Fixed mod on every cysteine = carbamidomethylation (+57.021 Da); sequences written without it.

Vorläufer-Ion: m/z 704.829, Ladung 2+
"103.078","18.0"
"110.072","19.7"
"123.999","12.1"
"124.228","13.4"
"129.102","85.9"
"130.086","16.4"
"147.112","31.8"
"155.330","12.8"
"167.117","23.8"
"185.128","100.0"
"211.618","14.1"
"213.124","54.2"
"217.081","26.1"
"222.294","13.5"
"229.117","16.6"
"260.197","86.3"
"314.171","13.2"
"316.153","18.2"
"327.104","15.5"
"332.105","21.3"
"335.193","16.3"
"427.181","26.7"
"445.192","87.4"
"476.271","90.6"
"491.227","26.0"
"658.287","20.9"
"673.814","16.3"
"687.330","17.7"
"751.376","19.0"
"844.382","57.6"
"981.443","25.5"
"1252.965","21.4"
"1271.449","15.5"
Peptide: [Acetyl]-AVTNHSVYCSTK
Reliability: 0.85
Runners-up: another sequence or form [0.15]
PTMs: acetylation on the N-terminus
Calculated monoisotopic mass: 1407.6453 Da
Share of listed intensity explained: 46%
Bond coverage: 7 of 11
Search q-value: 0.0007
Species: Homo sapiens
Neutral mass: 1407.643 Da
Fragment annotation:
m/z 110.072: immonium H
m/z 129.102: y_1-H2O
m/z 130.086: y_1-NH3
m/z 147.112: y_1
m/z 185.128: a_2
m/z 213.124: b_2
m/z 314.171: b_3
m/z 335.193: y_3
m/z 491.227: y_8++
m/z 658.287: y_5
m/z 751.376: b_7
m/z 844.382: y_7
m/z 981.443: y_8

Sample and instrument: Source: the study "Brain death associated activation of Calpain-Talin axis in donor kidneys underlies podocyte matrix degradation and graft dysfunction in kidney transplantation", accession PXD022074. The biological source of the sample is Homo sapiens. Experimental condition: run type: fraction series; material: kidney cortex biopsy, pooled; fraction: gel slice 18. Protein digestion was performed with trypsin. Instrument | Q Exactive HF.